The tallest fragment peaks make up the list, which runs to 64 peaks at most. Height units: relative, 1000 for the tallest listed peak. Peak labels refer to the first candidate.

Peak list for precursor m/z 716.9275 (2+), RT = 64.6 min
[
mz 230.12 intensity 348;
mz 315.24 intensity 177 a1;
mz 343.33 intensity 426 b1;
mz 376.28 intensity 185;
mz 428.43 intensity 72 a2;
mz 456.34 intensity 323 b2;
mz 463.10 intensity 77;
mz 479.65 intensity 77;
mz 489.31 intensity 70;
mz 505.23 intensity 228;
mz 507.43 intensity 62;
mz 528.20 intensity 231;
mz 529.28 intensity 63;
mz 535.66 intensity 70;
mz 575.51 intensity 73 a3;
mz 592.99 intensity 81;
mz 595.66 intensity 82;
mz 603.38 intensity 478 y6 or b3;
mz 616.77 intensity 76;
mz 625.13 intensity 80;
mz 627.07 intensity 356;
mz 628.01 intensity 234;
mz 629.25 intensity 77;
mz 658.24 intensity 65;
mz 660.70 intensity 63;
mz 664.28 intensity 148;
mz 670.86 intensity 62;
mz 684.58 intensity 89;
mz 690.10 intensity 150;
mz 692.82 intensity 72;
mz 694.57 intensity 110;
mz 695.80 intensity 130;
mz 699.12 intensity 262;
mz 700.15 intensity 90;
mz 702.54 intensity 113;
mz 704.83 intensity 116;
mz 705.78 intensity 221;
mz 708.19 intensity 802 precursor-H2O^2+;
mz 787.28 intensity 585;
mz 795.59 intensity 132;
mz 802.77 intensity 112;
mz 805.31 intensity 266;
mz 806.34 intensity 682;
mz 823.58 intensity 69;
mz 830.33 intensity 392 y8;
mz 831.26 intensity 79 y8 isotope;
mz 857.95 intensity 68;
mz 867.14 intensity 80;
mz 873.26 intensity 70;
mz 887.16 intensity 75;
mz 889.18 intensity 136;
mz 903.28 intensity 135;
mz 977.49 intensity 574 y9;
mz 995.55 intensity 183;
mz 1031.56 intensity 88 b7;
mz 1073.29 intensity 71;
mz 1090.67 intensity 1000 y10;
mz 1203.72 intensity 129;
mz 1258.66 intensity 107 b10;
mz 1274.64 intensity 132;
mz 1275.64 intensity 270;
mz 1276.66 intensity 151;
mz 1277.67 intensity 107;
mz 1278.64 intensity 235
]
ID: [+229.1629]-IIFLNNSGGLR
Confidence: secure, 99%
Other possibilities: n/a
Modified residues: a TMT 6/10/11-plex tag on the N-terminus | Formula: C62[13C]4H110N17[15N]O17 | Calculated monoisotopic mass: 1431.8401 Da | Precursor error: +0.3 ppm | Intensity explained: 37% | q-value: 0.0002 | Source protein: N-acetylglutamate synthase, mitochondrial (Nags, Q8R4H7) | Organism: Mus musculus | Residues the ladder does not order: L4-S7, G8-L10

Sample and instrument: Sample organism: Mus musculus. Proteolysis: trypsin. Instrument used: Orbitrap Fusion Lumos. Fragmentation used: CID. MS2 resolution: low (0.5 m/z tolerance).